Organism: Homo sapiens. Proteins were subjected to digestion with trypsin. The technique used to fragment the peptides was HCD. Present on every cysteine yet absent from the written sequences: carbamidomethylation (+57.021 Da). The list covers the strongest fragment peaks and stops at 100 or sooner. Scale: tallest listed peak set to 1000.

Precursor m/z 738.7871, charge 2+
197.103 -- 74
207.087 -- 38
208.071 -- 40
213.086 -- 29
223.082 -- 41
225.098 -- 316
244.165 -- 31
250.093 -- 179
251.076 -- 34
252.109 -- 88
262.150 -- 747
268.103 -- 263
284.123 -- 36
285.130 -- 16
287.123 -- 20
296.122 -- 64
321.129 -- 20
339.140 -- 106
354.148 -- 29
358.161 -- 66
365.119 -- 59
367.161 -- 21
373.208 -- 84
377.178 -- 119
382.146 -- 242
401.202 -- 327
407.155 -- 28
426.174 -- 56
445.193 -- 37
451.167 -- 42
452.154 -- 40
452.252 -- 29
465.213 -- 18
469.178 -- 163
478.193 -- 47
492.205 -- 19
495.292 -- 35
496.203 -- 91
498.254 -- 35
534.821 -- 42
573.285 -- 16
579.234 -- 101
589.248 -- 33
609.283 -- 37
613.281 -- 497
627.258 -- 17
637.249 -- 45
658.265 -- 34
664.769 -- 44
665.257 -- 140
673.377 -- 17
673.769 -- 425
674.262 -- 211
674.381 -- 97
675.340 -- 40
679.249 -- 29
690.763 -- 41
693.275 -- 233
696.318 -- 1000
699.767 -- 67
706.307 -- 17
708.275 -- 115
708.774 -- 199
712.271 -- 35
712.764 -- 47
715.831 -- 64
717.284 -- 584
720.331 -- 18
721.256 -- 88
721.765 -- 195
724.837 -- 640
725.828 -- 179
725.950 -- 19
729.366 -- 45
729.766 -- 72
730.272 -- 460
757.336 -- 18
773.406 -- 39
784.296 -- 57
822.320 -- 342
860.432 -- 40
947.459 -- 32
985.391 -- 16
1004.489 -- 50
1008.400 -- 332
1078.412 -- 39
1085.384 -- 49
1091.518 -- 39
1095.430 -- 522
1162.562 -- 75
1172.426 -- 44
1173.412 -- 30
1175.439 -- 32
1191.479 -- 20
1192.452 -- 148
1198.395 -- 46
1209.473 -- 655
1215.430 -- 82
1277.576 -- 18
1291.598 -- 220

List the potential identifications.
[+43.0058]-SHNSWENSDDSR (99%)

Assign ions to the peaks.
b2-H2O+ (250.093) | internal-HN (252.109) | y2+ (262.150) | b2+ (268.103) | internal-HNS-H2O (321.129) | internal-HNS (339.140) | a3+ (354.148) | b3-NH3+ (365.119) | y3+ (377.178) | b3+ (382.146) | b4-H2O+ (451.167) | b4-NH3+ (452.154) | b4+ (469.178) | y4+ (492.205) | y5+ (579.234) | b5-H2O+ (637.249) | y11-H2O++ (664.769) | y11-NH3++ (665.257) | y11++ (673.769) | y6+ (693.275) | precursor-NH3++ (730.272) | b6+ (784.296) | y7+ (822.320) | y8+ (1008.400) | y9-NH3+ (1078.412) | y9+ (1095.430) | y10-NH3+ (1192.452) | b10-NH3+ (1198.395) | y10+ (1209.473) | b10+ (1215.430)

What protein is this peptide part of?
Echinoderm microtubule-associated protein-like 4 (EML4, Q9HC35), residues 181 to 192.